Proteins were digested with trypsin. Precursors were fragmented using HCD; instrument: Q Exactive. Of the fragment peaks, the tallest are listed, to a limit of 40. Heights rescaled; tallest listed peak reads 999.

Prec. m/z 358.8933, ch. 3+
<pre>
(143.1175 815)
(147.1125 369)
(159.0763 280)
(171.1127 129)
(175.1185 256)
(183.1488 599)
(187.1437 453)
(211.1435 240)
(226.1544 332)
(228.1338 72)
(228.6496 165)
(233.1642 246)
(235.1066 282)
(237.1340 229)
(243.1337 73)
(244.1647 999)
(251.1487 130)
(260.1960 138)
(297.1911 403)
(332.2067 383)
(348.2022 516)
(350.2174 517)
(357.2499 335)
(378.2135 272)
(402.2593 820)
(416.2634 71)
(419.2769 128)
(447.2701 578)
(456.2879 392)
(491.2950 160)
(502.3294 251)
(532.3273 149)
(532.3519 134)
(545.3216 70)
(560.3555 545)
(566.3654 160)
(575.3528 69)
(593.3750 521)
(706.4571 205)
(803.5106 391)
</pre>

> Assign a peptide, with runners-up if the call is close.
TGIPLHVLPK
Match confidence: secure, 99%

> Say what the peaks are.
147.1125: y1
159.0763: b2
226.1544: y2-H2O
244.1647: y2
297.1911: y5²⁺
348.2022: internal-PLH
350.2174: internal-LHV
357.2499: y3
402.2593: y7²⁺
447.2701: internal-PLHV
560.3555: internal-PLHVL
593.3750: y5
706.4571: y6
803.5106: y7